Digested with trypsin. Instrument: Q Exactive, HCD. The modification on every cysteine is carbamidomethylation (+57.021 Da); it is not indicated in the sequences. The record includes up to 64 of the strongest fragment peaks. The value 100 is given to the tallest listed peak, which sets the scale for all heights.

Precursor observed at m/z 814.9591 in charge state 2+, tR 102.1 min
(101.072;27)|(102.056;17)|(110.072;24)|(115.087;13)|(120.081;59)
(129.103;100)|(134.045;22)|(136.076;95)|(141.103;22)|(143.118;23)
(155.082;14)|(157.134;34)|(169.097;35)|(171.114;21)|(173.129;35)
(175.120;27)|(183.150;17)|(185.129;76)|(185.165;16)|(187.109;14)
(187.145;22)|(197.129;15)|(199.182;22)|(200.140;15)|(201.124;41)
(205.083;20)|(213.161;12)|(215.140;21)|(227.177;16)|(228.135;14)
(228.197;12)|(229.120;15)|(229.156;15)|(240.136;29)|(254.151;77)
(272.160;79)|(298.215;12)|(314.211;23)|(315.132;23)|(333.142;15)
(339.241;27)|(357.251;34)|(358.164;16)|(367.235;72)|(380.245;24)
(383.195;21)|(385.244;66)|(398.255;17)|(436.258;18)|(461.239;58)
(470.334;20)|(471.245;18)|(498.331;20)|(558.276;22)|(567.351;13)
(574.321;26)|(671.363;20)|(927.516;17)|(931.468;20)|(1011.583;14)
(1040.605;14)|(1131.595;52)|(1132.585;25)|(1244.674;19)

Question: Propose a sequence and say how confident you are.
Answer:
1. IASLISLEDILKQAD	99%

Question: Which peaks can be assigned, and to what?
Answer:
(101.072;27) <imm(Q)>|(102.056;17) <imm(E)>|(110.072;24) <?>|(115.087;13) <?>|(120.081;59) <?>
(129.103;100) <?>|(134.045;22) <y1+>|(136.076;95) <?>|(141.103;22) <?>|(143.118;23) <?>
(155.082;14) <?>|(157.134;34) <a2+>|(169.097;35) <?>|(171.114;21) <?>|(173.129;35) <?>
(175.120;27) <?>|(183.150;17) <?>|(185.129;76) <b2+>|(185.165;16) <?>|(187.109;14) <?>
(187.145;22) <?>|(197.129;15) <?>|(199.182;22) <?>|(200.140;15) <?>|(201.124;41) <?>
(205.083;20) <y2+>|(213.161;12) <?>|(215.140;21) <?>|(227.177;16) <?>|(228.135;14) <?>
(228.197;12) <?>|(229.120;15) <?>|(229.156;15) <?>|(240.136;29) <?>|(254.151;77) <b3-H2O+>
(272.160;79) <b3+>|(298.215;12) <?>|(314.211;23) <internal SLI>|(315.132;23) <y3-H2O+>|(333.142;15) <y3+>
(339.241;27) <?>|(357.251;34) <a4+>|(358.164;16) <internal LED>|(367.235;72) <b4-H2O+>|(380.245;24) <?>
(383.195;21) <?>|(385.244;66) <b4+>|(398.255;17) <?>|(436.258;18) <?>|(461.239;58) <y4+>
(470.334;20) <a5+>|(471.245;18) <internal LEDI>|(498.331;20) <b5+>|(558.276;22) <?>|(567.351;13) <b6-H2O+>
(574.321;26) <y5+>|(671.363;20) <?>|(927.516;17) <?>|(931.468;20) <y8+>|(1011.583;14) <?>
(1040.605;14) <?>|(1131.595;52) <y10+>|(1132.585;25) <?>|(1244.674;19) <y11+>